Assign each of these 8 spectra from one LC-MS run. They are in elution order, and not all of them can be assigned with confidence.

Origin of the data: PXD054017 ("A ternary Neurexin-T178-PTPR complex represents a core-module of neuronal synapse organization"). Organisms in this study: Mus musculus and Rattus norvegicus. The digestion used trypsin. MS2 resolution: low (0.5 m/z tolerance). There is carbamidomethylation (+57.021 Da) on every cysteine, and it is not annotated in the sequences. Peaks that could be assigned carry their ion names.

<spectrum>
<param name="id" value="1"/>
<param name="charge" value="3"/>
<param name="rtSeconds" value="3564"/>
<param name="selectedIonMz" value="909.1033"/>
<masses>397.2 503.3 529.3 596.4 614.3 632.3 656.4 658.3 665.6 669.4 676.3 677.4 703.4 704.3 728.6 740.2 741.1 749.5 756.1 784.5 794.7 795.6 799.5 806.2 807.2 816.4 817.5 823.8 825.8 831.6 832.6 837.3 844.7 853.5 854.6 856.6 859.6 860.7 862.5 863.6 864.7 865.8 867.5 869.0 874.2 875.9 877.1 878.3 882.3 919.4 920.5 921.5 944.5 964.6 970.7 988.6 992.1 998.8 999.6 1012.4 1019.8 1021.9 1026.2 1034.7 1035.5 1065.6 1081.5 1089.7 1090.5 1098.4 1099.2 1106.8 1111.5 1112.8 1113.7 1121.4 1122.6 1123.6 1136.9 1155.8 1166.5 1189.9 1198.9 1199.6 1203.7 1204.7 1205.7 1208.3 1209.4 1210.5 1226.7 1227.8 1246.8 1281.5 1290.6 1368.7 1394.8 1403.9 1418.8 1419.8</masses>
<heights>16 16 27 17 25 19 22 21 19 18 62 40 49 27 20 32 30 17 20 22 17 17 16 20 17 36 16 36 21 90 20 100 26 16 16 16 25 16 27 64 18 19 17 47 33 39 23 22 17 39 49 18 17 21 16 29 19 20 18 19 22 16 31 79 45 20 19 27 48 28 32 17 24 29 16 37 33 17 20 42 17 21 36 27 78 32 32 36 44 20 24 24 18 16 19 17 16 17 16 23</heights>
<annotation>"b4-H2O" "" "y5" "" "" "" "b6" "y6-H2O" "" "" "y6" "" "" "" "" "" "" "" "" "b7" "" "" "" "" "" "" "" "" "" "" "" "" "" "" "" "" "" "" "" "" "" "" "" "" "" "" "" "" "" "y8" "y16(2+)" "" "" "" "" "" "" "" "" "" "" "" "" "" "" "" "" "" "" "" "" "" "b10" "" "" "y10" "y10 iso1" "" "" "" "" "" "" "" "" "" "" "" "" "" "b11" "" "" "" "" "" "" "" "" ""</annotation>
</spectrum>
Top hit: VDISLQKVDIDQCSSDGWFSGTHK selected as M+3 95%
Explained intensity: 14%; Cleavages seen: 9 of 23; Organism: Mus musculus; Observed mass: 2724.288 Da (M+3 peak); Residues whose order the peaks leave open: V1-Q6, D9-I10, Q12-S14, S15-D16, G17-W18, S20-K24

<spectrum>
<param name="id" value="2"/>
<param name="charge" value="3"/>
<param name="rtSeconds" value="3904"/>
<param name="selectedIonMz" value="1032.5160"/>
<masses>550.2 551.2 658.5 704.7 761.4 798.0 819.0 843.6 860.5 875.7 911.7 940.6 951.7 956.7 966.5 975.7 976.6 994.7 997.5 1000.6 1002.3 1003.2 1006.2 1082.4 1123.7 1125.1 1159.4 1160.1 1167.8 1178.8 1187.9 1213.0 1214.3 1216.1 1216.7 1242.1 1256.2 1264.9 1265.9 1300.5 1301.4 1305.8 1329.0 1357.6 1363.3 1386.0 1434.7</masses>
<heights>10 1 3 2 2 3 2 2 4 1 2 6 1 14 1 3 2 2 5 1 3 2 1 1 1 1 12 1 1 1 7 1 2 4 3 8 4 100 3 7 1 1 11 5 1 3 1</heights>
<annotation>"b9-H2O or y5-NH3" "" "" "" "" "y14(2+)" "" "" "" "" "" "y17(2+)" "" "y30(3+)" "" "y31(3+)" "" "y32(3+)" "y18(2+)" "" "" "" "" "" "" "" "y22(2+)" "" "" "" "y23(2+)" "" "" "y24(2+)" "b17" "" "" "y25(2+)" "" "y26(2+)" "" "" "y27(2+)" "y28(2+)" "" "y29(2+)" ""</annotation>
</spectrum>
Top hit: GGGGPGGGAPGGPGLGLGS[+27.9949]LGEERFPVVNTAYGR 85%
Explained intensity: 76%; Cleavages seen: 14 of 33; Observed mass: 3094.526 Da; Residues whose order the peaks leave open: P13-G16, G18-L20, G21-R34

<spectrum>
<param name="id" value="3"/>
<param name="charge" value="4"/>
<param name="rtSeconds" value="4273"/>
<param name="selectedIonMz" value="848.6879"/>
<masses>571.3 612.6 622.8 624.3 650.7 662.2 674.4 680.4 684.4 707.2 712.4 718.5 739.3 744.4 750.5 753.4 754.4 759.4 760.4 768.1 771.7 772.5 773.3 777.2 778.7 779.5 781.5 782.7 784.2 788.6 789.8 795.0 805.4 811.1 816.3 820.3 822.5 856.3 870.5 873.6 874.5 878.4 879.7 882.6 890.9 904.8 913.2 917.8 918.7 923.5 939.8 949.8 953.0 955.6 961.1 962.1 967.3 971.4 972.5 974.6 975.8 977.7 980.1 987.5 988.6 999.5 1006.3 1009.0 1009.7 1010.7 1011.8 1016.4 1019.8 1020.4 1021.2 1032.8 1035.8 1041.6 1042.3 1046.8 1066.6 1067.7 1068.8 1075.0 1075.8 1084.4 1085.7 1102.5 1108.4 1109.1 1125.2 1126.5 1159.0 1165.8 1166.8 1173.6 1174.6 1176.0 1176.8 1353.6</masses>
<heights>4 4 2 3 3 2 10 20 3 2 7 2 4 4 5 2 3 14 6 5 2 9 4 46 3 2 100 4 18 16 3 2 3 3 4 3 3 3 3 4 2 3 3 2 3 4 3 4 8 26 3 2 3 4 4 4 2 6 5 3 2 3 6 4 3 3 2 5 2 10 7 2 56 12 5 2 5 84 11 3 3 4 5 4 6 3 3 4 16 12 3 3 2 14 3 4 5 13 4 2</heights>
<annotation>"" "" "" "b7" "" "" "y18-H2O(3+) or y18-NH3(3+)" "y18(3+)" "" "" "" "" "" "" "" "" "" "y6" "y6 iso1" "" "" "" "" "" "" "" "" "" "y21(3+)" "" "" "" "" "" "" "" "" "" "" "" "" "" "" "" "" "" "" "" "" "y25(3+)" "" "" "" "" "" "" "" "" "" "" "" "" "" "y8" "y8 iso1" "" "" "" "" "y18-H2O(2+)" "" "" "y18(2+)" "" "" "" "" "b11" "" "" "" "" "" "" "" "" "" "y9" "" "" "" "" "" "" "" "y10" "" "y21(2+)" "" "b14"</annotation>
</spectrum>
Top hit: VGIPSGLGAECPSQPPLHGIHIADNNPFNLLR selected as M+1 70%; else VGIPSGLGAECPSQPPLHGIHIADNN[+0.9840]PFNLLR 5%
Observed mass: 3390.722 Da (M+1 peak)

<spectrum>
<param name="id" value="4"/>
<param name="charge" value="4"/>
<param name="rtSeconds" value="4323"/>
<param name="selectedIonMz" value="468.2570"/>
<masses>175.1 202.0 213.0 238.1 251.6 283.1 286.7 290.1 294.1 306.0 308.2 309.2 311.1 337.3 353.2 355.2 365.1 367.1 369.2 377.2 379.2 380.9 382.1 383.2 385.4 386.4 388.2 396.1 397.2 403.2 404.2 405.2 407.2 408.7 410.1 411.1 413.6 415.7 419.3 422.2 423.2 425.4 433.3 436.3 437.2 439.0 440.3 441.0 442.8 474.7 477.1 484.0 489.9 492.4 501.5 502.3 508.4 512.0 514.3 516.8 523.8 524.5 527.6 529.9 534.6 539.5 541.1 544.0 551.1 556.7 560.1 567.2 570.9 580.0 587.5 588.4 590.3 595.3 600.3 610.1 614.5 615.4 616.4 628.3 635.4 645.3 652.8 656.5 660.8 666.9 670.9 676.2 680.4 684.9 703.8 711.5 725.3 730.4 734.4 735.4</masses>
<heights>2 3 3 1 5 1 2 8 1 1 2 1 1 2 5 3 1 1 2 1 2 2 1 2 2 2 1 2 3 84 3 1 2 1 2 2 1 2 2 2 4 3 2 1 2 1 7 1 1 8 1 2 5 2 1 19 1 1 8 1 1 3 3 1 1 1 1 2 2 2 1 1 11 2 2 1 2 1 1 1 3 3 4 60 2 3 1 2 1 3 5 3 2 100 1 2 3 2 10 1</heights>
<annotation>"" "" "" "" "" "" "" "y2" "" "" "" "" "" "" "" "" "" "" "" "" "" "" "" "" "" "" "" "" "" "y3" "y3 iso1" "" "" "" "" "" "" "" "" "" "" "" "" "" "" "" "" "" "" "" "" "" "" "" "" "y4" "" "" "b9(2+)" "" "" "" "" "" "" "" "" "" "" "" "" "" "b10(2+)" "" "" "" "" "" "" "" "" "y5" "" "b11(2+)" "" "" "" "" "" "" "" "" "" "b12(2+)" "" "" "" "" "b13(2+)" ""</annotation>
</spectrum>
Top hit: [+27.9949]-GHYTIGKEIIDLVLDR 75%; else GHYT[+27.9949]IGKEIIDLVLDR 5%
These differ only in where the modification sits.
Observed mass: 1868.999 Da

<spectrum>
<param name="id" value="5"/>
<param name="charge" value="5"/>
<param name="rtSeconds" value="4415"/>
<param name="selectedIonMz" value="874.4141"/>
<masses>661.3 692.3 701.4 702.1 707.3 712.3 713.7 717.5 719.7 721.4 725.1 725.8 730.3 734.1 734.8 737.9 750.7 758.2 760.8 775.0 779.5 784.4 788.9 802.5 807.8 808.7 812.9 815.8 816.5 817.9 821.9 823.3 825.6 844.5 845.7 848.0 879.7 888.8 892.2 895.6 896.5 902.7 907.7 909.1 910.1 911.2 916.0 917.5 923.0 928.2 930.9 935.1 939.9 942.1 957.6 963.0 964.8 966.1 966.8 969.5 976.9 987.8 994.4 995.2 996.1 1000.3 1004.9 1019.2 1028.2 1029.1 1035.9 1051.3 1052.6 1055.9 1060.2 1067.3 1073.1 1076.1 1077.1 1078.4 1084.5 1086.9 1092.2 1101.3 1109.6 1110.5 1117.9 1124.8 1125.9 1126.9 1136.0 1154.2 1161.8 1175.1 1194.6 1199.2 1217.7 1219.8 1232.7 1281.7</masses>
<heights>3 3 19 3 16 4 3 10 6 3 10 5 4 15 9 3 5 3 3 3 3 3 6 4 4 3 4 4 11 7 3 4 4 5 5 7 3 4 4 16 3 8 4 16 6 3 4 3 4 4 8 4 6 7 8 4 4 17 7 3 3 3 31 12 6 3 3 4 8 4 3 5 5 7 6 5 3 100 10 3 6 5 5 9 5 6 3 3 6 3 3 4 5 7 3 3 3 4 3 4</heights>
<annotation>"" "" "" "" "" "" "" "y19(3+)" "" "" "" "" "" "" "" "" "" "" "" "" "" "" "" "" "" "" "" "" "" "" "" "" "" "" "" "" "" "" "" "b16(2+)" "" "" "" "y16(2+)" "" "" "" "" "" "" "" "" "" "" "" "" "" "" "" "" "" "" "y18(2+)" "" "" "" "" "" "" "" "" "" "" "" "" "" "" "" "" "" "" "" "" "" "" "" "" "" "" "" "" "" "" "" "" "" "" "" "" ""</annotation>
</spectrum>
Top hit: LQEESDLELAKETFGVNNTVYGIDAMNPSSRDDFTEFGK selected as M+1 45%; else LQEESDLELAKETFGVNNTVYGIDAMN[+0.9840]PSSRDDFTEFGK 20%
The 1 Da shift has two readings: isotope or deamidation.
Observed mass: 4367.034 Da (M+1 peak)

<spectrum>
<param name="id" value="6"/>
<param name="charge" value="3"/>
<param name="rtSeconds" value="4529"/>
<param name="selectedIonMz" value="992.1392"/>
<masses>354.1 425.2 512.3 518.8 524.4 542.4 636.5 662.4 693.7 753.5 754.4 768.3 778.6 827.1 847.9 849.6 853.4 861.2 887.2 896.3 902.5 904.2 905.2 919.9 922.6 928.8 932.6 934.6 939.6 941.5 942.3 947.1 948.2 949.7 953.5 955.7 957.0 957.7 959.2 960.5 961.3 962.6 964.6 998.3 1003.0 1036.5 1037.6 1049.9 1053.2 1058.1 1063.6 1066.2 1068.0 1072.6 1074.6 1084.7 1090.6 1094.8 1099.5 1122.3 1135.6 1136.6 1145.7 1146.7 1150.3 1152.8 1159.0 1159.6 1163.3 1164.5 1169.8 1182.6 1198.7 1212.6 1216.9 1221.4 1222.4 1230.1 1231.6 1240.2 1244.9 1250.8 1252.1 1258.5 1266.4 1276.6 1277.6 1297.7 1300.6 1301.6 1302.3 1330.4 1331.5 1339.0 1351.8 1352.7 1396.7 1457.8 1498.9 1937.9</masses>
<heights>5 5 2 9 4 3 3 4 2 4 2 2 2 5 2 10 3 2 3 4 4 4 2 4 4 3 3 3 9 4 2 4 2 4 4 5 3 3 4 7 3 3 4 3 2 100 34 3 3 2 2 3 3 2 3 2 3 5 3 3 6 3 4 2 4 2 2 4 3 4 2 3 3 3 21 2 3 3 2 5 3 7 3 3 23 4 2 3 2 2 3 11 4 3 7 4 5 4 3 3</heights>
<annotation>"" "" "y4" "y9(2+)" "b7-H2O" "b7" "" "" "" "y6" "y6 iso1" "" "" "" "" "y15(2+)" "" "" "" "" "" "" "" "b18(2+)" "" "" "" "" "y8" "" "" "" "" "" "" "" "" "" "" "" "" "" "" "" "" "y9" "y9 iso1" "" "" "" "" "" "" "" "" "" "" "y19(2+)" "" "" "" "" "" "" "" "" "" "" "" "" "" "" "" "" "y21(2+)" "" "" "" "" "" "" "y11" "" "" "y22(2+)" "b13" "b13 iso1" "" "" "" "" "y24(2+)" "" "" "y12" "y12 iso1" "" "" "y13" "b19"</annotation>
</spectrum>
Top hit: EGGAGAVDEDDFIKAFTDVPSVQIYSSR selected as M+1 90%
Explained intensity: 52%; Cleavages seen: 13 of 27; Organism: Mus musculus; Observed mass: 2973.396 Da (M+1 peak); Residues whose order the peaks leave open: E1-A4, G5-A6, D8-E9, D10-I13, K14-A15, S21-V22, Q23-I24, Y25-R28

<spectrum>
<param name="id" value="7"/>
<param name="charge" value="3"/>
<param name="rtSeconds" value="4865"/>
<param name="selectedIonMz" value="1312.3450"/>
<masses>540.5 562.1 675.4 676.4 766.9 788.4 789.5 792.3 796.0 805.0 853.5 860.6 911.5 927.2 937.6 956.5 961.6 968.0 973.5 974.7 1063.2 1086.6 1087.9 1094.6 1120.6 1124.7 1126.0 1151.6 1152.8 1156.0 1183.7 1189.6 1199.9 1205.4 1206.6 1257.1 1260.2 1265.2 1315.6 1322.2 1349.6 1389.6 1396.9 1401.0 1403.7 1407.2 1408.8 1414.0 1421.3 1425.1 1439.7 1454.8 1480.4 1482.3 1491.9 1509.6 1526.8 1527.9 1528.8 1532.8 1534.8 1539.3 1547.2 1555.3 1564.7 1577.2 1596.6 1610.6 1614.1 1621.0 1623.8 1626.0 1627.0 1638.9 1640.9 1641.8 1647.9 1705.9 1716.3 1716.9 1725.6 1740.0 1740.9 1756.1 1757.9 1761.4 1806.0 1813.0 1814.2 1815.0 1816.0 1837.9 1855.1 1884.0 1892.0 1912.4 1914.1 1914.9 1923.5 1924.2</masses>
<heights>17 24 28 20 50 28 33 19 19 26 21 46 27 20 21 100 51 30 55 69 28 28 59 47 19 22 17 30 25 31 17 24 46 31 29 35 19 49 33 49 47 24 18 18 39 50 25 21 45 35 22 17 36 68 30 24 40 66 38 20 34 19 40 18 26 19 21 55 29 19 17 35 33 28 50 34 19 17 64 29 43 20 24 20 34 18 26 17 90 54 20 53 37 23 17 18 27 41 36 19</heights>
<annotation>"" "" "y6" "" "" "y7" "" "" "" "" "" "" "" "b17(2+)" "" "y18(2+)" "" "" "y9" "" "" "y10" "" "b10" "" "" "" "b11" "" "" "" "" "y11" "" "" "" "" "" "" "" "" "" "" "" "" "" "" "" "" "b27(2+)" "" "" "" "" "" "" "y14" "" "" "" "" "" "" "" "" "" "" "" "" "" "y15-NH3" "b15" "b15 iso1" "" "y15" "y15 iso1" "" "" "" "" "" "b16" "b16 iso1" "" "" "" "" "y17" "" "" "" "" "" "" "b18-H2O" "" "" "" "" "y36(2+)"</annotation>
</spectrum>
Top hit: STLLATIQEHGYPTINLGIVGDNPDDLLNALNEGISR selected as M+1 20%; else STLLATIQEHGYPTIN[+0.9840]LGIVGDNPDDLLNALNEGISR 20%; else STLLATIQEHGYPTINLGIVGDNPDDLLNALN[+0.9840]EGISR 20%; else STLLATIQEHGYPTINLGIVGDN[+0.9840]PDDLLNALNEGISR 15%
Observed mass: 3934.013 Da (M+1 peak)

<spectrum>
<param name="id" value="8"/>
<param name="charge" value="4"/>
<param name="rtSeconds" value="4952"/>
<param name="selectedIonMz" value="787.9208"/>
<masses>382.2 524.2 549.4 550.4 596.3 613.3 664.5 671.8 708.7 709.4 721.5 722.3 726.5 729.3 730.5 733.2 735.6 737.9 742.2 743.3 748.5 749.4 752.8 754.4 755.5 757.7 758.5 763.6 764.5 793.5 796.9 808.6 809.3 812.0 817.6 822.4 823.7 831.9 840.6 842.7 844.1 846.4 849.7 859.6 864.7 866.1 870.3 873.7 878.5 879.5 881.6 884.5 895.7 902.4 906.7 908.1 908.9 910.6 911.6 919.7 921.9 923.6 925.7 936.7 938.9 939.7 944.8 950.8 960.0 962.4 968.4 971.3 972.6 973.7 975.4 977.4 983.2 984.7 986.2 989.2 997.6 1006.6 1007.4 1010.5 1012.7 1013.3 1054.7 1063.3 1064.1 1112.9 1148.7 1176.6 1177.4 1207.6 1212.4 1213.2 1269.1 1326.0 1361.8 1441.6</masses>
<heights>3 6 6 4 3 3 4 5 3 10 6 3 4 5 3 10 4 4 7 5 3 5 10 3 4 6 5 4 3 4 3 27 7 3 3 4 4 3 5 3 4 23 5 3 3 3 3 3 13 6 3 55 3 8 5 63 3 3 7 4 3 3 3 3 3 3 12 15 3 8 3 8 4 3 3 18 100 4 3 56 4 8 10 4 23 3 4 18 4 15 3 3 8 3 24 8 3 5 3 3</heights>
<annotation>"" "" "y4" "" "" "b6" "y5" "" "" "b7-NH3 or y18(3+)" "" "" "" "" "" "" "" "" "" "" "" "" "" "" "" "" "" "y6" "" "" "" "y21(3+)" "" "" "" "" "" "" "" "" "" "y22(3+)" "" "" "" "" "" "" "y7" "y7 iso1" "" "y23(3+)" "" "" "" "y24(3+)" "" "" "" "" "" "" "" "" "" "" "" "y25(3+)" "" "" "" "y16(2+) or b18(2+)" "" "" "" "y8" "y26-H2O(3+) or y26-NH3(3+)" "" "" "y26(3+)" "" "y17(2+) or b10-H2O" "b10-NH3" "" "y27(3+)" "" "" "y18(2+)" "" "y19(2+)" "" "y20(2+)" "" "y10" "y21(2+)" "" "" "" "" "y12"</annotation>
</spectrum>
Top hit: LAS[+27.9949]QANIAQVLAELKEYATEVDVDFVRK 50%; else [+27.9949]-LASQANIAQVLAELKEYATEVDVDFVRK 20%
These differ only in where the modification sits.
Observed mass: 3147.654 Da